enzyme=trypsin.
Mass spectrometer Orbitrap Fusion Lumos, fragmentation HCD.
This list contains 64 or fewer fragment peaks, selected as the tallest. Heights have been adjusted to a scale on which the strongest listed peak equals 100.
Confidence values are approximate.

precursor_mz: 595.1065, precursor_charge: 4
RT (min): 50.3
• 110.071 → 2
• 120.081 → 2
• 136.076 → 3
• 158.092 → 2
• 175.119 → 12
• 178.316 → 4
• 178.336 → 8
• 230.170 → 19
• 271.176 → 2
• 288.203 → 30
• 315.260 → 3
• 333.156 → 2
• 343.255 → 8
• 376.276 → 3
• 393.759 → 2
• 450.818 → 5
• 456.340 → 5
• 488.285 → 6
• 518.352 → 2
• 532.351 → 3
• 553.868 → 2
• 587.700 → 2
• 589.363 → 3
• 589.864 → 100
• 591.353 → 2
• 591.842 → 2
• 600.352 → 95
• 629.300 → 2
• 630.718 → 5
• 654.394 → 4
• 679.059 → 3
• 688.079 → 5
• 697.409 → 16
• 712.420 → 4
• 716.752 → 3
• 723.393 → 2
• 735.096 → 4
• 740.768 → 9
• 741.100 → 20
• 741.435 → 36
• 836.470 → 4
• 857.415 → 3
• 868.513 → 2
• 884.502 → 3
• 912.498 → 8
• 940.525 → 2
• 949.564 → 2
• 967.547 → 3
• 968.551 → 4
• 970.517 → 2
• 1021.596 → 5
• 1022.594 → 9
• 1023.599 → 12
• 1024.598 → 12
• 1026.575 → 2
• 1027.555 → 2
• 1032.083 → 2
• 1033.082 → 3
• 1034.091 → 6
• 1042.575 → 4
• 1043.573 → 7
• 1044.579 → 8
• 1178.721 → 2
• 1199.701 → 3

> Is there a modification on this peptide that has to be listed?
Yes. What should be reported: a TMT 6/10/11-plex tag on the N-terminus, a TMT 6/10/11-plex tag on K4 and a TMT 6/10/11-plex tag on K9.

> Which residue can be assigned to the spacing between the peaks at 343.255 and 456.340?
Taking the difference yields 113.085, in agreement with leucine or isoleucine (L/I), residue mass 113.084.

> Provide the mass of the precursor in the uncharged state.
The expression (m/z − 1.00728) × 4 evaluates to 2376.397 Da.

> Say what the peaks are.
y(1) 175.12 | y(2) 288.20 | y(4) 488.29 | y(8) 1199.70 | y(8)++ 600.35 | y(13)+++ 679.06 | b(1) 343.26 | b(2) 456.34 | b(4)++ 450.82 | b(5)++ 532.35 | b(6) 1178.72 | b(6)++ 589.86 | b(9)+++ 587.70 | b(10)+++ 630.72 | b(11)+++ 654.39 | b(12)+++ 697.41 | y(1)-NH3 158.09 | y(2)-NH3 271.18 | y(8)-H2O++ 591.35 | y(8)-NH3++ 591.84 | a(1) 315.26 | int. PQK(tmt)E 712.42 | int. SK(tmt)YD 723.39 | int. PQK(tmt)EAE 912.50 | imm. Y 136.08 | whole tag 230.17

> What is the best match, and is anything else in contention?
(tmt)-LLSK(tmt)YDPQK(tmt)EAELR
Conf.: confident, 99%

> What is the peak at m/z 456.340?
m/z 456.340, ion b(2), the first 2 residues (LL), charge 1+.